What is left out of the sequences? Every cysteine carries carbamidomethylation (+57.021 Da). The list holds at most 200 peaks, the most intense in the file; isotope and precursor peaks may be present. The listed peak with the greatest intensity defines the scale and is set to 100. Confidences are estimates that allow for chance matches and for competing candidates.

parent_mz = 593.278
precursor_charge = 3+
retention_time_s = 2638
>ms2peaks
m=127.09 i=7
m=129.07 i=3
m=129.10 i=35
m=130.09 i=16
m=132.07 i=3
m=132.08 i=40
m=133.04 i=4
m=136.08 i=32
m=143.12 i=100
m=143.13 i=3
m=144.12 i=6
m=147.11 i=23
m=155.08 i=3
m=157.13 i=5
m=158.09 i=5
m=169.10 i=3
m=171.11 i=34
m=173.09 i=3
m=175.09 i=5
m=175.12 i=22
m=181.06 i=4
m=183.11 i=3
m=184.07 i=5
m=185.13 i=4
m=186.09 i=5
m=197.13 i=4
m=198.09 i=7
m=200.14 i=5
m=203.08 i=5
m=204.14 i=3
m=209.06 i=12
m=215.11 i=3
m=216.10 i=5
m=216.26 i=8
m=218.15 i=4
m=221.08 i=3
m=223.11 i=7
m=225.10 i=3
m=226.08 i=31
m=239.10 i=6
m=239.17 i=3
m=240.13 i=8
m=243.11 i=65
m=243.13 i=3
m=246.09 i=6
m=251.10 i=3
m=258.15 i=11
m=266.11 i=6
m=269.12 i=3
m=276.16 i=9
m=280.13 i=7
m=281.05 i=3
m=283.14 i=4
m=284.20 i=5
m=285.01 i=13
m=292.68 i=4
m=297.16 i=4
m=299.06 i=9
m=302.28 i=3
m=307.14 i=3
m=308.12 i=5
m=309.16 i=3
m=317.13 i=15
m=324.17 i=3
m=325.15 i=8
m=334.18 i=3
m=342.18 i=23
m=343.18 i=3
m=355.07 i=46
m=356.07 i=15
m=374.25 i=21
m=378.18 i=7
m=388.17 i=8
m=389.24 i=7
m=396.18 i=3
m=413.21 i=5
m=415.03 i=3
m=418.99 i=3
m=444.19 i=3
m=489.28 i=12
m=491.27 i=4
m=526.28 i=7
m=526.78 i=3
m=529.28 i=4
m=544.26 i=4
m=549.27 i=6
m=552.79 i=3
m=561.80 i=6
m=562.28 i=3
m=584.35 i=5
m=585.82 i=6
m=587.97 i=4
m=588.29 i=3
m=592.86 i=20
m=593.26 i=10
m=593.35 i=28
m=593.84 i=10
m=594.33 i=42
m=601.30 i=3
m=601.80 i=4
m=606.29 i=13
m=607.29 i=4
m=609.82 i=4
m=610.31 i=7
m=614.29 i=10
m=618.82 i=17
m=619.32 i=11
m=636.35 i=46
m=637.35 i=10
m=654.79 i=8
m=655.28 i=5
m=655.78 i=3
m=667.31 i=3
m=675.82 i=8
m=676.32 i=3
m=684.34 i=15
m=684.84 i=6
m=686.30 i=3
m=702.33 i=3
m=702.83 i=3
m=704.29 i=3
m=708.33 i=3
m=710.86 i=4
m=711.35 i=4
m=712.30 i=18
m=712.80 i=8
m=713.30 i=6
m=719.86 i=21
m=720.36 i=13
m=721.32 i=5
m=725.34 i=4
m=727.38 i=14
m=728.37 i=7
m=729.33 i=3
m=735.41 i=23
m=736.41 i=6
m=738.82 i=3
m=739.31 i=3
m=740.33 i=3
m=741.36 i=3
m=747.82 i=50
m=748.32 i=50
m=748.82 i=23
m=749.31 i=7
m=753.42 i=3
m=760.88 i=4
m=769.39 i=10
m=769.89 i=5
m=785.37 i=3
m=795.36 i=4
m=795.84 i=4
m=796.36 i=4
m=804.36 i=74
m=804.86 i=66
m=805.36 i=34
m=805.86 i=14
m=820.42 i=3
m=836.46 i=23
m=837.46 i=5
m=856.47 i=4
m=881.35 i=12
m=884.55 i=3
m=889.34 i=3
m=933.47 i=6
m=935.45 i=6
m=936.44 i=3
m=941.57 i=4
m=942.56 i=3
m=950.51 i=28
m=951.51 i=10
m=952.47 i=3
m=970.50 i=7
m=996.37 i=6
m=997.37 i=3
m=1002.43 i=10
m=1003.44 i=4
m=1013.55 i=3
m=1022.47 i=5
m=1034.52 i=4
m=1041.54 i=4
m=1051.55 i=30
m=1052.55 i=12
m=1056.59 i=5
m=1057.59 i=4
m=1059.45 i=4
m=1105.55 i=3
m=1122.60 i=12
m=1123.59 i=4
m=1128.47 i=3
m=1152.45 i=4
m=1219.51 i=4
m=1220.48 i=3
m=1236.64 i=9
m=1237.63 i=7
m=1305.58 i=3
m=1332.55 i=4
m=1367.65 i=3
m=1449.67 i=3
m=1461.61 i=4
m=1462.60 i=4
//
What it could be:
  GILADRGVDCDGCLEK: 0.99
Modified residues: only the fixed ones
Formula: C71H120N22O27S2
Monoisotopic mass: 1776.8135 Da
Bonds covered: 12 of 15
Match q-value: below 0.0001
Protein's organism: Ectocarpus siliculosus
Order not shown by the fragments: G1-I2, R6-V8
Explained peaks: 129.10 = y1-H2O, 130.09 = y1-NH3, 133.04 = C(cam) immonium, 143.12 = a2, 144.12 = a2+i, 147.11 = y1, 171.11 = b2, 258.15 = y2-H2O, 276.16 = y2, 284.20 = b3, 389.24 = y3, 549.27 = y4, 606.29 = y5, 607.29 = y5+i, 654.79 = y11(2+), 655.28 = y11(2+)+i, 655.78 = y11(2+)+2i, 704.29 = y6-NH3, 712.30 = y12(2+), 712.80 = y12(2+)+i, 713.30 = y12(2+)+2i, 721.32 = y6, 738.82 = y13-H2O(2+), 739.31 = y13-NH3(2+), 747.82 = y13(2+), 748.32 = y13(2+)+i, 748.82 = y13(2+)+2i, 795.36 = y14-H2O(2+), 795.84 = y14-NH3(2+), 804.36 = y14(2+), 804.86 = y14(2+)+i, 805.36 = y14(2+)+2i, 805.86 = y14(2+)+3i, 881.35 = y7, 996.37 = y8, 997.37 = y8+i

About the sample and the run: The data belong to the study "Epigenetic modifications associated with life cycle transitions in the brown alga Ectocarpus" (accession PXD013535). Taxon: Ectocarpus siliculosus. Protease for the digest: trypsin. Fragment spectra were generated by HCD and measured on Q Exactive HF-X.